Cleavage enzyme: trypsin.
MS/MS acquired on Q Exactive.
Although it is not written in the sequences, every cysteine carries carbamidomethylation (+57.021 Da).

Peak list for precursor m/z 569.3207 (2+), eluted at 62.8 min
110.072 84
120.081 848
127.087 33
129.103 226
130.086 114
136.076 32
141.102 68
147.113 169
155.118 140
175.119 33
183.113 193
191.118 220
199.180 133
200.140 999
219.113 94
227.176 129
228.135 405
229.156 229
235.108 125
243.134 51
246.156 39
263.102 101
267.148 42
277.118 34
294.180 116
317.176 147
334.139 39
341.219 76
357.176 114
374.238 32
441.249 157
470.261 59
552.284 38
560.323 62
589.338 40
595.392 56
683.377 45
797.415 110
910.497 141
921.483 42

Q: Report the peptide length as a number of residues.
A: 9 amino acid residues.

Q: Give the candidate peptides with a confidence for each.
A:
* NLLNIEFFK, probability 99%

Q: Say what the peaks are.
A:
y1	147.113
y2	294.180
y3	441.249
y5	683.377
y6	797.415
y7	910.497
b2	228.135
b3	341.219
y1-18	129.103
y1-17	130.086
y4-18	552.284
a2	200.140
precursor-18(2+)	560.323
internal LL-28	199.180
internal LL	227.176
internal IE	243.134
internal EF	277.118
internal NIE	357.176
internal LNIE	470.261
imm. F	120.081

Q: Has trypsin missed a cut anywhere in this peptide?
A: No, none.

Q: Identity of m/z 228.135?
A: The annotation at m/z 228.135 is b2, which stands for the first 2 residues (NL), charge 1+.

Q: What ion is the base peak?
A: It is a2 at m/z 200.140: the first 2 residues (NL), charge 1+, minus CO.

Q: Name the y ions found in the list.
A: y1, y2, y3, y5, y6 and y7.